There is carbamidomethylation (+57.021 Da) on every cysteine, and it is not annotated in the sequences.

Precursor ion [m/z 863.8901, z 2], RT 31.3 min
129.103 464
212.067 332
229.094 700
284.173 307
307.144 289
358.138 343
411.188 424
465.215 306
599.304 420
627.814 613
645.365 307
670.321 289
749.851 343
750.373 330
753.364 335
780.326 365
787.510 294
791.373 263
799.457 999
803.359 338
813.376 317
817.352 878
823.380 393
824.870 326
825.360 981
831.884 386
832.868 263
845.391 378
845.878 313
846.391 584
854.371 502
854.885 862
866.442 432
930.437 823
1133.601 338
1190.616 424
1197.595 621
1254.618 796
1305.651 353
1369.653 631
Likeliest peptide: NNEDGPGLIM[+15.9949]EEQHK
Assignment confidence: almost certain
Modifications: oxidation on M10
Monoisotopic mass: 1725.7628 Da
Precursor error: +1.6 ppm
Order not shown by the fragments: P6-L8, E11-Q13, H14-K15
Annotation: [(284.173, "y2 +HK"), (670.321, "y5 +EEQ"), (817.352, "y6 +M[+15.9949]"), (930.437, "y7 +I"), (1197.595, "y10 +PGL"), (599.304, "y10 2+"), (1254.618, "y11 +G"), (627.814, "y11 2+"), (1369.653, "y12 +D"), (749.851, "y13 2+ +E"), (229.094, "b2 +NN"), (358.138, "b3 +E"), (129.103, "y1-H2O"), (866.442, "y7-CH4SO"), (1133.601, "y10-CH4SO"), (1190.616, "y11-CH4SO"), (1305.651, "y12-CH4SO"), (212.067, "b2-NH3"), (780.326, "b8-NH3"), (854.885, "precursor-H2O 2+")]

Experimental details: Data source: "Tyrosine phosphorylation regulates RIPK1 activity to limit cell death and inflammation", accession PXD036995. The sample originates from Homo sapiens. The study asks how tyrosine phosphorylation of RIPK1 regulates TNF-induced cell death and inflammation. For the proteomics part, Flag-tagged human RIPK1 was overexpressed in HEK293T cells and immunoprecipitated to identify associated proteins, including candidate kinases, by LC-MS/MS of excised gel bands. Sample conditions: strain: HEK293T; material: cells; genotype: overexpression of Flag-tagged human RIPK1; treatment: anti-Flag pull-down of Flag-RIPK1; extract: anti-Flag immunoprecipitate, in-gel tryptic digest. Proteins were subjected to digestion with trypsin. Instrument: Orbitrap Fusion; fragmentation: HCD.